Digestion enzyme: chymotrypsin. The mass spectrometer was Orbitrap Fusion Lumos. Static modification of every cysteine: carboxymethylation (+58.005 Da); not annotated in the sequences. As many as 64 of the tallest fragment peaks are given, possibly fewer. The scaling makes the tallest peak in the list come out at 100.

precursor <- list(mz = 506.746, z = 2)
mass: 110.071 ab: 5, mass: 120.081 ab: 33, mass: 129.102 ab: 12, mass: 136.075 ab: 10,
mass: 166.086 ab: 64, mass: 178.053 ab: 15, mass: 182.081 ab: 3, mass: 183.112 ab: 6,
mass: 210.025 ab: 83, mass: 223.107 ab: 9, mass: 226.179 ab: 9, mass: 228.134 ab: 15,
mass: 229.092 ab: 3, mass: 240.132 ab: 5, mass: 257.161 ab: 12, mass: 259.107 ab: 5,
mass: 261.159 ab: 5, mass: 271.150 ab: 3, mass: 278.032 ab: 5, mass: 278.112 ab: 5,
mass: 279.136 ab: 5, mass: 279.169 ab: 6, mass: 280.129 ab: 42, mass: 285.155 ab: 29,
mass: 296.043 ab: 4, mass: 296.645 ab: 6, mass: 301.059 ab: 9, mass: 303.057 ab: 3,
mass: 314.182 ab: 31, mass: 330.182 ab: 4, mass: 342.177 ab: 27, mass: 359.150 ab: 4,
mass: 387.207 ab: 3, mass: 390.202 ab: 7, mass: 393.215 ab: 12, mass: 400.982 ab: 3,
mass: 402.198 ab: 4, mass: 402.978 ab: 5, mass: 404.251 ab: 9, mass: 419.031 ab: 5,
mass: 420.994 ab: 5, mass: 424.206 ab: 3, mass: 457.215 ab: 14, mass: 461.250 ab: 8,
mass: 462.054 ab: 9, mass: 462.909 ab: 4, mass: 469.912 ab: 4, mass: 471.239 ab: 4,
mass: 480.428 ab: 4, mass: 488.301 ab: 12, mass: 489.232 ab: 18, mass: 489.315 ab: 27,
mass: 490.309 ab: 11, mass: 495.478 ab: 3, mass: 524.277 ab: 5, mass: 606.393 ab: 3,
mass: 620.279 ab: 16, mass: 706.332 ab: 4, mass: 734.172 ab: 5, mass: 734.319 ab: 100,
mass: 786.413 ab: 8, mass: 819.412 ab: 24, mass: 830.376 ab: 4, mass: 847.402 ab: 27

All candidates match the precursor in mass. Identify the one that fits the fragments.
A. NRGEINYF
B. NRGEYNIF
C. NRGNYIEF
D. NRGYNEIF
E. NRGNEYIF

B (NRGEYNIF).

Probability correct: 99%
Peaks accounted for: 120.081 = imm F; 136.075 = imm Y; 166.086 = y1; 261.159 = y2-H2O; 271.150 = b2; 279.169 = y2; 359.150 = b6-NH3²⁺; 393.215 = y3; 424.206 = b7²⁺; 457.215 = b4; 620.279 = b5; 734.319 = b6; 819.412 = a7; 830.376 = b7-NH3; 847.402 = b7